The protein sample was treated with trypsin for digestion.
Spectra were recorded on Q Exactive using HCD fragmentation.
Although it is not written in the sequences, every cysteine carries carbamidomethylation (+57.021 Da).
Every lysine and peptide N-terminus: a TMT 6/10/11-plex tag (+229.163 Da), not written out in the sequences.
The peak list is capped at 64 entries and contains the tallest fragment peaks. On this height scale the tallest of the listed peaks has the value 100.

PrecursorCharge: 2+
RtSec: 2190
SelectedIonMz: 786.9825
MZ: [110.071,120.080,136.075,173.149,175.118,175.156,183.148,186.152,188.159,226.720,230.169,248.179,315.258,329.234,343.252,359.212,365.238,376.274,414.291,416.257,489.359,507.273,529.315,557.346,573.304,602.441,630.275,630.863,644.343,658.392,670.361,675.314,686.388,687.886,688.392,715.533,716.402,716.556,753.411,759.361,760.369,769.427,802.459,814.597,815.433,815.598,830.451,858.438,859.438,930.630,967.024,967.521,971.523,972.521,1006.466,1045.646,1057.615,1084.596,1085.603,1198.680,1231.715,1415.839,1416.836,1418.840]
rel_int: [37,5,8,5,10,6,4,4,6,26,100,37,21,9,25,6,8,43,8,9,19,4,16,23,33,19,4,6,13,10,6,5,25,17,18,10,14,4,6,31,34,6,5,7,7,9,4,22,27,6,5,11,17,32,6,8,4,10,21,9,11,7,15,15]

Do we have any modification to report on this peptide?
Negative.

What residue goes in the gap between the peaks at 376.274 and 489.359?
gap=113.085; residue=leucine or isoleucine (L/I); residue mass=113.084

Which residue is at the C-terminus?
K (lysine).

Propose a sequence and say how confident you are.
IADDDVILIK (high, 99%)

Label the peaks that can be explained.
230.17: cleaved tag | 315.26: a_1 | 343.25: b_1 | 376.27: y_1 | 414.29: b_2 | 489.36: y_2 | 529.32: b_3 | 602.44: y_3 | 644.34: b_4 | 715.53: y_4 | 759.36: b_5 | 814.60: y_5 | 830.45: a_6 | 858.44: b_6 | 971.52: b_7 | 1084.60: b_8